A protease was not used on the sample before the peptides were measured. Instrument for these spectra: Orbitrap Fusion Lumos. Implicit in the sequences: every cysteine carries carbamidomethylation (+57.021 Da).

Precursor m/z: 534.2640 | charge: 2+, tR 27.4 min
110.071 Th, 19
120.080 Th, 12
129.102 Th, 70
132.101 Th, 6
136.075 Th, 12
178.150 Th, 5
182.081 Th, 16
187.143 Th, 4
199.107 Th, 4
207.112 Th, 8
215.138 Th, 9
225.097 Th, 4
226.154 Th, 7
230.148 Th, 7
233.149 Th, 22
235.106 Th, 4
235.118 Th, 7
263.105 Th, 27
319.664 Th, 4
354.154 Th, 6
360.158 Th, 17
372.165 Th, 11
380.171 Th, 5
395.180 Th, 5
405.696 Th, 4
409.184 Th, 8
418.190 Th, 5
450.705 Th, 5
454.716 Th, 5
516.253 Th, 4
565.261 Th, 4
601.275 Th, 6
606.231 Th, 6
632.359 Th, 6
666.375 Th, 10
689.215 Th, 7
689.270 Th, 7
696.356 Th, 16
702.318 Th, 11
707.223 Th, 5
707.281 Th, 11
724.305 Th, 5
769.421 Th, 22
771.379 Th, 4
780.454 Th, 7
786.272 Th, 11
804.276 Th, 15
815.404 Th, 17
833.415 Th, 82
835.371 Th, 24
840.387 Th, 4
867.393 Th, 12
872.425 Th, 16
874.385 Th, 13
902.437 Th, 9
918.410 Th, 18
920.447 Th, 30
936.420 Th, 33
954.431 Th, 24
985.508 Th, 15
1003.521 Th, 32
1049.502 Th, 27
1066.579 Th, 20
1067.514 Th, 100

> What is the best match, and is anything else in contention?
FSHSM(ox)TKTL (prob. 99%)

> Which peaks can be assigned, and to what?
precursor = 1067.514 | y7 = 833.415 | b8 = 936.420 | y8 = 920.447 | b7 = 835.371 | y7-CH4SO = 769.421 | y2 = 233.149 | immonium H = 110.071 | b8-H2O = 918.410 | y7-H2O = 815.404 | b8-CH4SO = 872.425 | y6 = 696.356 | immonium F = 120.080 | b3 = 372.165 | b6 = 707.281 | y8-H2O = 902.437 | y2-H2O = 215.138 | a2 = 207.112 | b7-H2O++ = 409.184 | b6-H2O = 689.270 | b3-H2O = 354.154 | b5 = 606.231 | y6-CH4SO = 632.359 | y1 = 132.101 | b7++ = 418.190 | b7-CH4SO = 771.379 | b2 = 235.106

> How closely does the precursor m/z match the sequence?
Taking 534.2631 as the calculated m/z, the error equals +1.6 ppm.